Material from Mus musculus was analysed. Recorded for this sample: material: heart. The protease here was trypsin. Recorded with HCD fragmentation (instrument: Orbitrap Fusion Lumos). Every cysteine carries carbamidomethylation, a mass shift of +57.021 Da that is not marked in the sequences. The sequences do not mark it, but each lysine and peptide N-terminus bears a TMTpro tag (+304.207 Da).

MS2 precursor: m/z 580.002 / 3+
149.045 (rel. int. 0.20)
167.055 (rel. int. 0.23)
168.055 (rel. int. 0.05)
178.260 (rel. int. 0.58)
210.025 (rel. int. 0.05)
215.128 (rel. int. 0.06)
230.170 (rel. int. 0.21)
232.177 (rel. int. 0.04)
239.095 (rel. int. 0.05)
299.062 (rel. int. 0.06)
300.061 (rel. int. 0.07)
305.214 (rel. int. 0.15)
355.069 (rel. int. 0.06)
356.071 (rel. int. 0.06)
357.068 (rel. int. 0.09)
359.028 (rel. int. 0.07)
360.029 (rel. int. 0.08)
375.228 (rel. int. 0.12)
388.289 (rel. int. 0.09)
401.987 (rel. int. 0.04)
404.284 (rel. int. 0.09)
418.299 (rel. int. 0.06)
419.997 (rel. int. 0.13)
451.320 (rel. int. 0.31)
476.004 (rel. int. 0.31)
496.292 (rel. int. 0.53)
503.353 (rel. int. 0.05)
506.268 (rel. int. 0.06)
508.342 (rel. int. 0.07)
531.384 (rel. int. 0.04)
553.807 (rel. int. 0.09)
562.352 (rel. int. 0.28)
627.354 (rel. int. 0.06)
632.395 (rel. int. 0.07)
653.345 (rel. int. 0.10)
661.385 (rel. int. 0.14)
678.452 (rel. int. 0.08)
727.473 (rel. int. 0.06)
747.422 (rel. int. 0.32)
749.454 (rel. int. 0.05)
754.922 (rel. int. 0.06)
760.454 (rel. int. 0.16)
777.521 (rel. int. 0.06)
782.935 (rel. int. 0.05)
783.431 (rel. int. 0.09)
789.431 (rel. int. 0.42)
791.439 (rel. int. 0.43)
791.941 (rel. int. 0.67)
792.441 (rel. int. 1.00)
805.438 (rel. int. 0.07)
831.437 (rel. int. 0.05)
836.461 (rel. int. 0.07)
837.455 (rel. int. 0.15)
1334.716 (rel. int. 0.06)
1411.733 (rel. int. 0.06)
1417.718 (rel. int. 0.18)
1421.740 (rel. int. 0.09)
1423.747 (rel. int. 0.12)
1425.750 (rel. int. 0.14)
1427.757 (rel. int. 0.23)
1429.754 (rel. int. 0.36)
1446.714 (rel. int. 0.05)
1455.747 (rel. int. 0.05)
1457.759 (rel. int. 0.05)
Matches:
1) VVEDIEYLK with a sodium ion in place of a proton (+21.982 Da) (unlocalised), 0.90
Source protein: NADH dehydrogenase [ubiquinone] 1 alpha subcomplex subunit 10, mitochondrial (Ndufa10, Q99LC3) | Protein positions: 269-277 | Protein's organism: Mus musculus | Observed mass: 1736.984 Da
Fragment annotation:
305.214: cleaved tag
404.284: b1
451.320: y1
496.292: y5++
503.353: b2
553.807: y6++
632.395: b3
727.473: y3
747.422: b4
1334.716: y8